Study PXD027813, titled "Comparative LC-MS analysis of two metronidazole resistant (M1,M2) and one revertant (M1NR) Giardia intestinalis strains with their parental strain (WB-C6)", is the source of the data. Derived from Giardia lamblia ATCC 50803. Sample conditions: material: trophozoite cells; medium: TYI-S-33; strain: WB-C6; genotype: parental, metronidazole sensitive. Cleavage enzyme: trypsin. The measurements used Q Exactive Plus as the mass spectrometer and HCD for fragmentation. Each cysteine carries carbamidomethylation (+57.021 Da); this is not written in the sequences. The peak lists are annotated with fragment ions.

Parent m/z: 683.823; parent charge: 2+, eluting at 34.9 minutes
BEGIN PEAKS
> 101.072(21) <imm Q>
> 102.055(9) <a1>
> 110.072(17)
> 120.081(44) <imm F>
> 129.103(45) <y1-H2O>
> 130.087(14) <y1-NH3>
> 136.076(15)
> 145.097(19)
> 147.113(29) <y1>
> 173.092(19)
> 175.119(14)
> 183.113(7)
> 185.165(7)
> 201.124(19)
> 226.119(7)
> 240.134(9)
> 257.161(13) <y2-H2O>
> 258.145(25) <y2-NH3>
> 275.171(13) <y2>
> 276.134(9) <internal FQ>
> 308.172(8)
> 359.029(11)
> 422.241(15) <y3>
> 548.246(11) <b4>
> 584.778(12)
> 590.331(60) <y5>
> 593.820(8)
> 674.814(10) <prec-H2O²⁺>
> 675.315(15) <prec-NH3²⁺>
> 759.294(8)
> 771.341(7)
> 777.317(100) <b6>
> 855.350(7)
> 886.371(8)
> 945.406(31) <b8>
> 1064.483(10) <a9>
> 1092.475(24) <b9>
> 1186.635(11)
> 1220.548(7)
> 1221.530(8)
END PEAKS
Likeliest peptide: ERFDNDPAFQK
Assignment confidence: 0.99
Theoretical neutral mass: 1365.6313 Da
Bonds covered: 5 of 10
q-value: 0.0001
From protein: arginine--tRNA ligase (GL50803_0010521, A8B9N2)
Protein's organism: Giardia intestinalis
Measured neutral mass: 1365.631 Da
Order not fixed by the main ion series: E1-D4, N5-D6, P7-A8